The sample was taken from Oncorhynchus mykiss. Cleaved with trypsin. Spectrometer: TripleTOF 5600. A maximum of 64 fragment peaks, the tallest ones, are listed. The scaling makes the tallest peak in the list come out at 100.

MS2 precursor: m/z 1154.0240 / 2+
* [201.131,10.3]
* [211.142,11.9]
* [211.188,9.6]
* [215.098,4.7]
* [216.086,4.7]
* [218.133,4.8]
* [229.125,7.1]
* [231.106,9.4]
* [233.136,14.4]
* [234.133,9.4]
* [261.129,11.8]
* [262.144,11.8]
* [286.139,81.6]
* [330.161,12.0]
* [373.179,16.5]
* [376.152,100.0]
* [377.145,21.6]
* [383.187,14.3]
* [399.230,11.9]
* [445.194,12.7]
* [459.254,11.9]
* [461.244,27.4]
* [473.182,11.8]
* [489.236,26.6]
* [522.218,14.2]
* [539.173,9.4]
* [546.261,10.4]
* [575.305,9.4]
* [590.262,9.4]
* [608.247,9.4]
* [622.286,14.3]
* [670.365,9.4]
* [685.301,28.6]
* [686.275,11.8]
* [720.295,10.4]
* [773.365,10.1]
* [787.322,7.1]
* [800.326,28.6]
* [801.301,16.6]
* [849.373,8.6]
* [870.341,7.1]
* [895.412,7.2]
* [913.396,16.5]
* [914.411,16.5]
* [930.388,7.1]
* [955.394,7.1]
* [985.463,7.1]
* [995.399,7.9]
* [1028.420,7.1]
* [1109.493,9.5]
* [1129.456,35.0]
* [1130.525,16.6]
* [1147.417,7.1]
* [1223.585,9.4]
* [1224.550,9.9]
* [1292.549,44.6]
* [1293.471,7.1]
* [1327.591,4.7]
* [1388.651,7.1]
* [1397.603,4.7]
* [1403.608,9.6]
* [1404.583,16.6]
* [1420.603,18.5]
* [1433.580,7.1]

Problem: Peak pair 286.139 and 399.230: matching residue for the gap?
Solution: Gap: 113.091 | Match: leucine or isoleucine (L/I) | Residue mass: 113.084

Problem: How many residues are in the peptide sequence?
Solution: 19 residues.

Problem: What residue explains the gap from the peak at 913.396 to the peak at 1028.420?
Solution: Here the gap is 115.024, a match for aspartate (D) with its residue mass of 115.027.

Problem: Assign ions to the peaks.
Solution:
- 262.144: y2
- 522.218: y4
- 800.326: y6
- 913.396: y7
- 1028.420: y8
- 1129.456: y9
- 1292.549: y10
- 1420.603: y11
- 286.139: b3
- 399.230: b4
- 1109.493: y18-H2O++
- 376.152: internal-PYD
- 445.194: internal-TDID
- 489.236: internal-DLPY

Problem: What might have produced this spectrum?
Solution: AVDLPYDIQYTDIDYMEDK (99%)

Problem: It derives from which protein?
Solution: Maltase (A0A8K9XXQ2), residues 262 to 280; it is shared, with other genes numbering 10.